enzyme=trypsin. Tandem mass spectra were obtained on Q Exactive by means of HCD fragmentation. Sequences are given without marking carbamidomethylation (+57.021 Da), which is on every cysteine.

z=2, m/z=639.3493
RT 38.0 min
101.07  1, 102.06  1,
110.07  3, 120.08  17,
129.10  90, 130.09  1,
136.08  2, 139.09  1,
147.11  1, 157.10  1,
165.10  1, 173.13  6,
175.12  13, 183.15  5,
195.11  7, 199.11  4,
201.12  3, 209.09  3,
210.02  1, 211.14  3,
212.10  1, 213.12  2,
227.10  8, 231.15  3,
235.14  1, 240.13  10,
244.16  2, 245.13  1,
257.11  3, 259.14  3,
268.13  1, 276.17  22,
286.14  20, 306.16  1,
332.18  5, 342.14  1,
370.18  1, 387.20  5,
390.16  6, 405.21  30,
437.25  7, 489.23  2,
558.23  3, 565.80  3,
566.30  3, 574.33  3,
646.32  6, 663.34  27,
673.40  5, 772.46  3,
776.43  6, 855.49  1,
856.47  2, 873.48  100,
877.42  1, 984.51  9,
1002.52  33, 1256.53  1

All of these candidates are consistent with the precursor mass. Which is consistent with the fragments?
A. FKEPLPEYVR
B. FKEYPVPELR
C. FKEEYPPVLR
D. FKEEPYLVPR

The answer is FKEPLPEYVR, option A. Matched fragment ions of the b and y series: 9 for A, 7 for B, 7 for C and 7 for D.

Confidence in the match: 0.99
Identified fragments: 102.06 is immonium E, 120.08 is immonium F, 136.08 is immonium Y, 175.12 is y1+, 183.15 is int(PL-CO), 199.11 is int(EP-CO), 209.09 is int(EP-H2O), 211.14 is int(PL), 227.10 is int(EP), 259.14 is b2-NH3+, 276.17 is b2+, 332.18 is y5++, 387.20 is b3-H2O+, 405.21 is b3+, 437.25 is y3+, 489.23 is int(PEYV), 646.32 is y5-NH3+, 663.34 is y5+, 776.43 is y6+, 873.48 is y7+, 984.51 is y8-H2O+, 1002.52 is y8+